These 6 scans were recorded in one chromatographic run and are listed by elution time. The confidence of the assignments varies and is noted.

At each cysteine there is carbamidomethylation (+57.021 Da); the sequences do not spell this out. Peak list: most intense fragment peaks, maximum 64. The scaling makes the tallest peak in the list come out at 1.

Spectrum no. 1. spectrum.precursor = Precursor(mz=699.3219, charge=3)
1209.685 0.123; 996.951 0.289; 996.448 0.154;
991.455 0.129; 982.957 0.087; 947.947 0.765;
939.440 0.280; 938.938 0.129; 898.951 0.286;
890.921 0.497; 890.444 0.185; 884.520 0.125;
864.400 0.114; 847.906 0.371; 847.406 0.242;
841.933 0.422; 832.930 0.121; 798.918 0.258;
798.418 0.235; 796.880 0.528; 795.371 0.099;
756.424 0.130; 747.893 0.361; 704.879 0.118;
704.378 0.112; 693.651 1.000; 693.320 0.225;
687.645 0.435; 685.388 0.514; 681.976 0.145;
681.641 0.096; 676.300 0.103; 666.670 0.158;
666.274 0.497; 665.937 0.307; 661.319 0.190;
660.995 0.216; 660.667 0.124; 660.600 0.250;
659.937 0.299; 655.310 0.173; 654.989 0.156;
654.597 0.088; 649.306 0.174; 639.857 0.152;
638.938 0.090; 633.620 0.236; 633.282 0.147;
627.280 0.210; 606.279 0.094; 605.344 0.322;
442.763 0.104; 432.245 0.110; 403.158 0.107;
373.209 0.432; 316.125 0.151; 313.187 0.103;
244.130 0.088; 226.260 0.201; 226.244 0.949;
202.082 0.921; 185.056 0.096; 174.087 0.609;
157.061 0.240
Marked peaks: precursor-NH3+++ (693.651); b(2) (202.082); y(17)++ (947.947); a(2) (174.087); y(14)++ (796.880); y(6) (685.388); y(16)++ (890.921); y(3) (373.209); y(16)-H3PO4++ (841.933); y(15)++ 13C (847.906); y(14)-H3PO4++ (747.893); y(11)++ (605.344); y(17)-H3PO4++ (898.951); y(17)-H2O++ 13C (939.440); y(15)-H3PO4++ 13C (798.918); y(15)++ (847.406); y(15)-H3PO4++ (798.418); precursor-H2O+++ (693.320); precursor-H3PO4+++ (666.670); y(12)-H3PO4++ (639.857); b(3) (316.125); y(7) (756.424); y(18)++ (991.455); y(17)-H2O++ (938.938); y(8) (884.520); y(11) (1209.685); y(13)-H3PO4++ 13C (704.879); y(13)-H3PO4++ (704.378); b(4) (403.158); y(8)++ (442.763); int PSK (313.187); b(2)-NH3 (185.056); int DK (244.130)
Sequence: NSNSTSES[+79.9663]PIDKAPSKPEK
P(correct): 0.99
Other contenders: none found
Error: -1.5 ppm; Share of listed intensity explained: 61%; Bonds covered: 10 of 18; Neutral mass: 2094.944 Da

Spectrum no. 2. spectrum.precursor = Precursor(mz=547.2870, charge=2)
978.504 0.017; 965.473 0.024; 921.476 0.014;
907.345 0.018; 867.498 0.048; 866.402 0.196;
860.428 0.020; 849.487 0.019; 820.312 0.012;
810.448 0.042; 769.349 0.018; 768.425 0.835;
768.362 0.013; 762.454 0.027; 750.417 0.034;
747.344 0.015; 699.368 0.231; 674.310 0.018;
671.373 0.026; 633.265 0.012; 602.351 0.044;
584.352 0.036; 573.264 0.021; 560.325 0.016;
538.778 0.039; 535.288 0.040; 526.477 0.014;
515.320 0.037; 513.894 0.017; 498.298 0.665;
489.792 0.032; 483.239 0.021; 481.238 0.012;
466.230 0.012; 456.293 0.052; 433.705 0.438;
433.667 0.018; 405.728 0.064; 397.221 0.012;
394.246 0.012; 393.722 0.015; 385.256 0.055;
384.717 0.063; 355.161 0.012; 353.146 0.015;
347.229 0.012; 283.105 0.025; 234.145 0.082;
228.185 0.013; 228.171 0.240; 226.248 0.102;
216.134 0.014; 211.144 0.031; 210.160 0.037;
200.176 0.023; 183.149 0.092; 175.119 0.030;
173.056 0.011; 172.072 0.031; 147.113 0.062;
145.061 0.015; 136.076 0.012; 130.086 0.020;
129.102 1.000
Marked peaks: y(1)-H2O (129.102); y(8)-H3PO4 (768.425); precursor-H3PO4++ (498.298); y(8)++ (433.705); b(2) (228.171); y(8) (866.402); y(2) (234.145); y(8)-H3PO4++ (384.717); y(1) (147.113); y(9)-H3PO4 (867.498); y(6) (602.351); precursor-NH3++ (538.778); y(5) (515.320); b(2)-H2O (210.160); b(2)-NH3 (211.144); b(8)-H3PO4 (762.454); y(7)-H3PO4 (671.373); y(9) (965.473); a(2) (200.176); y(9)++ (483.239); y(1)-NH3 (130.086); b(8) (860.428); b(9)-H3PO4 (849.487); y(7) (769.349); b(7) (747.344); y(2)-H2O (216.134); y(3) (347.229); b(4)-H3PO4 (394.246); int PS[+79.9663]SPAL (633.265)
Sequence: KVPS[+79.9663]SPALSK
P(correct): 0.95
Other contenders: none found
Error: +1.3 ppm; Share of listed intensity explained: 78%; Bonds covered: 8 of 9; Neutral mass: 1092.559 Da

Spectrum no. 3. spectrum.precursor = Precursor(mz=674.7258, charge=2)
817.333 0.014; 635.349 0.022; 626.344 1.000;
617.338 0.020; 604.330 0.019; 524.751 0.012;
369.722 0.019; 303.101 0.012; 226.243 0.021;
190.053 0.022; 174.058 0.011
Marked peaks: y(8)-H3PO4 (817.333); b(2) (303.101); b(1) (174.058)
Sequence: [+42.0106]-MEMGS[+79.9663]DGEDQK
P(correct): 0.90
Other contenders: none found
Error: +0.8 ppm; Share of listed intensity explained: 3%; Bonds covered: 2 of 10; Neutral mass: 1347.437 Da

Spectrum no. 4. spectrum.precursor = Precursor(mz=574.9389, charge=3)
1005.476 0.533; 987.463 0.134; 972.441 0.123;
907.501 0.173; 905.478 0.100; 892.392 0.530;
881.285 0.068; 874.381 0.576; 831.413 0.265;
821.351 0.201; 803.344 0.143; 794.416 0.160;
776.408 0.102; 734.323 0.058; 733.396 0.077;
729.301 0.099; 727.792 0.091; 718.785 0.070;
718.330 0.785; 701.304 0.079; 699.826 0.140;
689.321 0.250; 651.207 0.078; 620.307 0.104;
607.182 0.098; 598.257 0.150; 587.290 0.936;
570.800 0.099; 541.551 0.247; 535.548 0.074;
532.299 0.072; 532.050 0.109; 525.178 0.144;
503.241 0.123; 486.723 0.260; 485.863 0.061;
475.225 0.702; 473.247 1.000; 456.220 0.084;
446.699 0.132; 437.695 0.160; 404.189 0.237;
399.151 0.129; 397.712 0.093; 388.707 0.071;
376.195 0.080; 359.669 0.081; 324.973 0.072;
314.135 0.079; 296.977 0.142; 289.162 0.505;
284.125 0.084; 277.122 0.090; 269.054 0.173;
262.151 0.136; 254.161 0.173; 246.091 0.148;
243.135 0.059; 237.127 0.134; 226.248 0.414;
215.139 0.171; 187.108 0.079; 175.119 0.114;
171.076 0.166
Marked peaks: y(4) (473.247); y(5) (587.290); y(6) (718.330); b(8)-H2O (874.381); b(9) (1005.476); b(8) (892.392); y(7) (831.413); b(7) (821.351); b(9)-H3PO4 (907.501); b(2) (254.161); b(8)-H2O++ (437.695); b(8)-H3PO4 (794.416); int MN (246.091); b(7)-H2O (803.344); y(2) (262.151); b(9)-H2O (987.463); y(4)++ (237.127); b(8)++ (446.699); b(9)++ (503.241); y(1) (175.119); b(8)-H3PO4++ (397.712); y(4)-NH3 (456.220); y(6)++ (359.669); y(3) (376.195); y(6)-NH3 (701.304); b(6) (734.323)
Sequence: RPIT[+79.9663]ADSALMNPNSR
P(correct): 0.99
Other contenders: none found
Error: +1.7 ppm; Share of listed intensity explained: 55%; Bonds covered: 10 of 14; Neutral mass: 1721.795 Da

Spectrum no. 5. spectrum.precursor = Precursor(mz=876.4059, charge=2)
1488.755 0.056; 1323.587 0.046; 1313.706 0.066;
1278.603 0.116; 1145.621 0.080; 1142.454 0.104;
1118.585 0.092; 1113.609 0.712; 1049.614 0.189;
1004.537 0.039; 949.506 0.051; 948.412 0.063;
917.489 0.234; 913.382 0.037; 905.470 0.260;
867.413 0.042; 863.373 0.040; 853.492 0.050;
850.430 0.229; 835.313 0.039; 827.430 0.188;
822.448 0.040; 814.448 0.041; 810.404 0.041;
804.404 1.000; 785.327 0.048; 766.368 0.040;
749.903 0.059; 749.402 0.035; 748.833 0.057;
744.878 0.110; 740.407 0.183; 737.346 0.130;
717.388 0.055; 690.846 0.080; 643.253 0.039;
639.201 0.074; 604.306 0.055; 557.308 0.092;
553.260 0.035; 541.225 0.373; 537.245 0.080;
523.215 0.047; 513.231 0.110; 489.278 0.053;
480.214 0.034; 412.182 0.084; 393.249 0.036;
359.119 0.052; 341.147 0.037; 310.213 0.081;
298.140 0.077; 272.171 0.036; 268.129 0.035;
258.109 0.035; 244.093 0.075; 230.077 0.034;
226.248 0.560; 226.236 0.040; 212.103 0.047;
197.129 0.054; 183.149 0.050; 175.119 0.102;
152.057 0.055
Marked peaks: y(8) (804.404); y(11) (1113.609); b(6)-H3PO4 (541.225); y(9) (917.489); b(9)-H3PO4 (850.430); y(11)-CH4SO (1049.614); y(8)-CH4SO (740.407); b(8)-H3PO4 (737.346); y(1) (175.119); y(11)++ (557.308); b(5)-H3PO4 (412.182); int PVL (310.213); y(5) (537.245); b(3)-H3PO4 (298.140); int GGE (244.093); b(6) (639.201); b(9) (948.412); int PV (197.129); int DGGE (359.119); y(9)-CH4SO (853.492); int GGEP (341.147)
Sequence: S[+79.9663]IDGGEPVLPGLGGM[+15.9949]TR
P(correct): 0.90
Other contenders: none found
Error: +0.7 ppm; Share of listed intensity explained: 56%; Bonds covered: 5 of 16; Neutral mass: 1750.797 Da
Probable second peptide in the scan: DNPGCVQQDQPLCNVTSLDLSNR (3+, m/z 877.40): b(2) (230.077); y(4) (489.278); y(5) (604.306); b(6) (643.253); y(6) (717.388); y(8) (905.470); y(9) (1004.537); y(10) (1118.585); b(10) (1142.454); y(13) (1488.755)

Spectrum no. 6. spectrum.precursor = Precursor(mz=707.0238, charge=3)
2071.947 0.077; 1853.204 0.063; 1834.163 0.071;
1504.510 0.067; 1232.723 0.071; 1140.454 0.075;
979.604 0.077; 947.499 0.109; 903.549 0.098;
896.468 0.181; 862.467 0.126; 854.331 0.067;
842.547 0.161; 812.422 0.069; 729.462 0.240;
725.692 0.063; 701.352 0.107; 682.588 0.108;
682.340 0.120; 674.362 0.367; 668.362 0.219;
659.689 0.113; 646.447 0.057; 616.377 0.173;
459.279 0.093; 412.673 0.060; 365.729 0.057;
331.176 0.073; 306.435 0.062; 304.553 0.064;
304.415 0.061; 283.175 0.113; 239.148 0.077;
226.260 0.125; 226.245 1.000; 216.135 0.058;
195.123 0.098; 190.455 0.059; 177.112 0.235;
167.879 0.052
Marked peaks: precursor-H3PO4+++ (674.362); y(6) (729.462); y(16)-H3PO4++ (896.468); y(5) (616.377); y(7) (842.547); precursor-NH3+++ (701.352); y(8) (979.604); b(10) (1140.454); y(14)++ (812.422); b(7) (854.331)
Sequence: KTS[+79.9663]VDDQASQHLLSLLQR
P(correct): 0.80
Other contenders: KT[+79.9663]SVDDQASQHLLSLLQR, 0.05; none of these, 0.15
Neutral mass: 2118.050 Da

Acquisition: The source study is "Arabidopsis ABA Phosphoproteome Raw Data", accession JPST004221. The sample was taken from Arabidopsis thaliana. Enzymatic digestion was performed using trypsin. The instrument in this experiment was Q Exactive; ions were fragmented by HCD.